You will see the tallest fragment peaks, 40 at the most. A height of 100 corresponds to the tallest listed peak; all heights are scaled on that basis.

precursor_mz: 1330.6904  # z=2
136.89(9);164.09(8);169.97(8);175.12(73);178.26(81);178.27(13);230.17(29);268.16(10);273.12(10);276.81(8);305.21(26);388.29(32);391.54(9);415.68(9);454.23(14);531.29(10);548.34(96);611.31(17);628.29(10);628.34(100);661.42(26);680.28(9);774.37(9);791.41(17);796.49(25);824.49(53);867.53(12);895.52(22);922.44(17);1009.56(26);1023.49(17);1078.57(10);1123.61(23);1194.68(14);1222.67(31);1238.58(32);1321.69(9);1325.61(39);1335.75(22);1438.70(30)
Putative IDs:
1. K[TMTpro]DLYANNVLSGGTTMYPGIADR (very strong)
Modified residues: a TMTpro tag on K1
Elemental formula: C110[13C]7H187N29[15N]2O37S
Calculated mass: 2659.3600 Da
Precursor mass error: +2.3 ppm
Intensity explained: 77%
Peak assignments: y1+ +R = 175.12 | y5+ = 531.29 | y6+ +P = 628.34 | y7+ +Y = 791.41 | y8+ +M = 922.44 | y9+ +T = 1023.49 | y12+ +GGT = 1238.58 | y13+ +S = 1325.61 | y14+ +L = 1438.70 | b2+ +K[TMTpro]D = 548.34 | b3+ +L = 661.42 | b4+ +Y = 824.49 | b5+ +A = 895.52 | b6+ +N = 1009.56 | b7+ +N = 1123.61 | b8+ +V = 1222.67 | b9+ +L = 1335.75 | y2-NH3+ = 273.12 | y6-NH3+ = 611.31 | y7-NH3+ = 774.37 | a4+ = 796.49 | a5+ = 867.53 | a8+ = 1194.68 | parent-H2O++ = 1321.69 | internal PGI = 268.16 | internal PGIAD = 454.23 | cleaved tag = 305.21

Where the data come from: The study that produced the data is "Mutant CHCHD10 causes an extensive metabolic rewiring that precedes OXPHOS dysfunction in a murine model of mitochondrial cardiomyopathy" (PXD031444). This one is from Mus musculus. Sample details: material: heart. The protease here was trypsin. Acquired on Orbitrap Fusion Lumos with HCD.